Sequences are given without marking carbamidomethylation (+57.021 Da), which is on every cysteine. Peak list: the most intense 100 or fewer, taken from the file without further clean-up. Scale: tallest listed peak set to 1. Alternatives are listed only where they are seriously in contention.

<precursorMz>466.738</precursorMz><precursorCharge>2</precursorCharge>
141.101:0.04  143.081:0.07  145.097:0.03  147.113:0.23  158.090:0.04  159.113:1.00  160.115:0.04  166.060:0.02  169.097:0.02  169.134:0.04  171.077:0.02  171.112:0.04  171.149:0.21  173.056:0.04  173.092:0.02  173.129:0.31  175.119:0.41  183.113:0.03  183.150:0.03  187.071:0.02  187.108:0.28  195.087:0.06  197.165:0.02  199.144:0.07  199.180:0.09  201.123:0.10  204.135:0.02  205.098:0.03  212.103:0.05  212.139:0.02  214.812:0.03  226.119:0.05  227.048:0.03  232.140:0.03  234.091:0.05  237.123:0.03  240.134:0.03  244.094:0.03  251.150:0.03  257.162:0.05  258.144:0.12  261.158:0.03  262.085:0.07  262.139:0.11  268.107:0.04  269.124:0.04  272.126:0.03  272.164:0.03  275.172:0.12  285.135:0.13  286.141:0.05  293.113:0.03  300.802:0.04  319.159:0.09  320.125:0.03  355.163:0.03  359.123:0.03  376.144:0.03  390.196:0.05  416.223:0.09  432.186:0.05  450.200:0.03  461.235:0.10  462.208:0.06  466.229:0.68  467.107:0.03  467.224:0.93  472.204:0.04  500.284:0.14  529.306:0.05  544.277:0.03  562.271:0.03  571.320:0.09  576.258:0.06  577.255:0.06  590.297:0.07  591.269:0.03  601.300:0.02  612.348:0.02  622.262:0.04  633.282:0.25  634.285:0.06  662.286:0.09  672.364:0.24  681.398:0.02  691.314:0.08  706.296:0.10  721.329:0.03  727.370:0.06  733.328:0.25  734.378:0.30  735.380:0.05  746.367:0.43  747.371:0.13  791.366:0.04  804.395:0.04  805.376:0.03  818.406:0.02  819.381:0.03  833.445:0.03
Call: SVLGDADQK
Probability: 0.99
PTMs: none
Formula: C38H65N11O16
Backbone bonds with an ion: 7 of 8
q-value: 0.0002
Taxon: Rattus norvegicus
Neutral mass: 931.461 Da
Residues whose order the peaks leave open: S1-V2
What each peak is:
159.11 a2
746.37 y7
187.11 b2
633.28 y6
147.11 y1
747.37 y7 13C
258.14 y2-NH3
275.17 y2
461.24 y4
634.29 y6 13C
576.26 y5
257.16 y2-H2O
390.20 y3
286.14 internal LGD
160.12 a2 13C
244.09 internal GDA
169.10 b2-H2O

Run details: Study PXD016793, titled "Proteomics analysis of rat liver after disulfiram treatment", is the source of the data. Sample from Rattus norvegicus. The sample: strain: Sprague-Dawley; material: liver; treatment: disulfiram; dose: 100 mg/kg body weight; medium: standard diet; time: 12 weeks. Proteins were proteolysed with trypsin. These are HCD spectra acquired on Q Exactive.